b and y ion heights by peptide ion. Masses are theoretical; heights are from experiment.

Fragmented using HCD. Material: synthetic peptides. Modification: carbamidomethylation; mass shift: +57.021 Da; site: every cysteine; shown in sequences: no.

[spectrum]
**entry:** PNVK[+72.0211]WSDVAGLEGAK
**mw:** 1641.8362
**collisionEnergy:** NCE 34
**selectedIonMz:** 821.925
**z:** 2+
#m/e,RelativeIntensity,Ion
147.113,16,y(1)
212.103,100,b(2)
218.150,5,y(2)
275.171,16,y(3)
311.171,55,b(3)
404.214,16,y(4)
511.287,33,b(4)
517.298,8,y(5)
574.320,25,y(6)
645.357,27,y(7)
666.843,3,y(12) 2+
697.367,10,b(5)
744.425,22,y(8)
859.452,15,y(9)
899.426,10,b(7)
946.484,66,y(10)
998.494,3,b(8)
1069.531,3,b(9)
1126.553,6,b(10)
1132.563,87,y(11)
1332.679,45,y(12)
1431.748,14,y(13)

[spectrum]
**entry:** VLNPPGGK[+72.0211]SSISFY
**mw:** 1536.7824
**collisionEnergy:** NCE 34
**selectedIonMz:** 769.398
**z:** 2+
#m/e,RelativeIntensity,Ion
182.081,40,y(1)
213.160,100,b(2)
327.203,38,b(3)
329.150,59,y(2)
416.182,5,y(3)
424.255,6,b(4)
521.308,7,b(5)
835.467,20,b(8)
922.499,11,b(9)
1009.531,12,b(10)
1114.542,7,y(10)
1122.615,16,b(11)
1211.594,31,y(11)

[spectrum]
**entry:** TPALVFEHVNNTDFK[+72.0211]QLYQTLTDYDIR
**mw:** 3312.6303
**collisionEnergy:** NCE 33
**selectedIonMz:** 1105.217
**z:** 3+
#m/e,RelativeIntensity,Ion
175.119,31,y(1)
199.108,10,b(2)
270.145,29,b(3)
288.203,100,y(2)
383.229,13,b(4)
403.230,8,y(3)
482.297,12,b(5)
566.293,31,y(4)
629.366,4,b(6)
681.320,16,y(5)
719.852,16,b(13) 2+
758.408,5,b(7)
782.368,36,y(6)
793.386,4,b(14) 2+
893.444,4,b(15) 2+
895.452,39,y(7)
895.467,39,b(8)
994.536,21,b(9)
996.500,61,y(8)
1108.579,11,b(10)
1124.558,45,y(9)
1222.621,10,b(11)
1287.622,78,y(10)
1323.669,7,b(12)
1400.706,32,y(11)
1438.696,20,b(13)
1528.764,17,y(12)
1585.765,24,b(14)
1785.881,6,b(15)

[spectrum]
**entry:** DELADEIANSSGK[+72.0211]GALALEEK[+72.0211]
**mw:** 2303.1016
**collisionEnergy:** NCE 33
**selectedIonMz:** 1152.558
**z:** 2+
#m/e,RelativeIntensity,Ion
245.077,100,b(2)
358.161,50,b(3)
429.198,43,b(4)
477.219,34,y(3)
590.303,49,y(4)
661.340,79,y(5)
673.268,65,b(6)
786.352,34,b(7)
902.483,63,y(8)
1246.652,36,y(11)
1333.685,32,y(12)
1518.765,84,y(14)

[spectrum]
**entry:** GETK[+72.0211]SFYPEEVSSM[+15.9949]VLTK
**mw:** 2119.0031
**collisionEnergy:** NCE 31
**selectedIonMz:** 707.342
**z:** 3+
#m/e,RelativeIntensity,Ion
147.113,54,y(1)
187.071,57,b(2)
248.160,68,y(2)
288.119,31,b(3)
347.694,8,y(6) 2+
361.245,25,y(3)
391.210,15,y(7) 2+
460.313,29,y(4)
488.235,5,b(4)
556.251,6,b(9) 2+
569.787,11,y(10) 2+
575.267,59,b(5)
607.348,13,y(5)
618.313,62,y(11) 2+
670.306,7,b(11) 2+
694.380,10,y(6)
699.845,16,y(12) 2+
722.336,16,b(6)
757.338,3,b(13) 2+
773.379,12,y(13) 2+
781.412,100,y(7)
880.481,25,y(8)
885.399,30,b(7)
1009.523,39,y(9)
1111.494,1,b(9)
1138.566,11,y(10)
1235.619,46,y(11)
1240.537,6,b(10)

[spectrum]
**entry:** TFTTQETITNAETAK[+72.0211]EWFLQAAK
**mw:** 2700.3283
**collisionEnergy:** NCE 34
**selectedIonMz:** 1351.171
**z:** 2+
#m/e,RelativeIntensity,Ion
147.113,88,y(1)
218.150,53,y(2)
249.123,98,b(2)
289.187,59,y(3)
350.171,44,b(3)
417.246,75,y(4)
530.330,59,y(5)
677.398,91,y(6)
863.477,100,y(7)
992.520,50,y(8)
1192.636,84,y(9)
1263.673,50,y(10)
1364.721,40,y(11)

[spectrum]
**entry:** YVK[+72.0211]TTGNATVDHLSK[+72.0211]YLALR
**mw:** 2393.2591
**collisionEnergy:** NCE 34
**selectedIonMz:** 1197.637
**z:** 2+
#m/e,RelativeIntensity,Ion
175.119,39,y(1)
263.139,36,b(2)
288.203,10,y(2)
359.240,20,y(3)
463.255,100,b(3)
472.324,17,y(4)
564.303,16,b(4)
635.388,16,y(5)
835.504,13,y(6)
865.465,14,y(15) 2+
907.452,12,b(8)
915.989,18,y(16) 2+
922.536,66,y(7)
966.513,15,y(17) 2+
1035.620,42,y(8)
1066.571,23,y(18) 2+
1172.679,99,y(9)
1287.706,58,y(10)
1359.654,9,b(12)
1386.774,43,y(11)
1487.822,49,y(12)
1558.859,38,y(13)
1672.902,14,y(14)
1729.923,46,y(15)
1830.971,32,y(16)
1932.019,27,y(17)